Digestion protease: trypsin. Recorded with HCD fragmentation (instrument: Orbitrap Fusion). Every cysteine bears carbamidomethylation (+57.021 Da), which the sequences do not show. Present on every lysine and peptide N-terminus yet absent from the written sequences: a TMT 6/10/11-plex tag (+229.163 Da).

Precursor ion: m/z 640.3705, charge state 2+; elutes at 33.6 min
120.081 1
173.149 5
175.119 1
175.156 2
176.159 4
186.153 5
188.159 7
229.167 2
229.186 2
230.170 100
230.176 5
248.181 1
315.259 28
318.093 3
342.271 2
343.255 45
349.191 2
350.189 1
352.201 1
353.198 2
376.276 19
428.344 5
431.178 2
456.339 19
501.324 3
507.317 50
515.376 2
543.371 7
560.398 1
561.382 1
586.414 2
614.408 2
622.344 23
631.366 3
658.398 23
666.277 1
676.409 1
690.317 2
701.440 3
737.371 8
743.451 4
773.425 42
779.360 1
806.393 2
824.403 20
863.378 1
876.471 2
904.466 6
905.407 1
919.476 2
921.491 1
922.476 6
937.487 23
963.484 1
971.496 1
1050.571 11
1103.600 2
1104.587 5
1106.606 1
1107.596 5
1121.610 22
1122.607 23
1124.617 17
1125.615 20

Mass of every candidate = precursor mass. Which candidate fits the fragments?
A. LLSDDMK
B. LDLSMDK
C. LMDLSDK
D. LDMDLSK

Which one? A, LLSDDMK. The number of matched b and y ions is 12 for A, 6 for B, 4 for C and 4 for D.

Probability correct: 0.99
Fragment assignments:
230.170 → tag ion
315.259 → a1
318.093 → int. SDD
343.255 → b1
376.276 → y1
428.344 → a2
431.178 → int. LSDD
456.339 → b2
507.317 → y2
515.376 → a3
543.371 → b3
622.344 → y3
631.366 → precursor-H2O^2+
658.398 → b4
737.371 → y4
773.425 → b5
806.393 → y5-H2O
824.403 → y5
876.471 → a6
904.466 → b6
919.476 → y6-H2O
937.487 → y6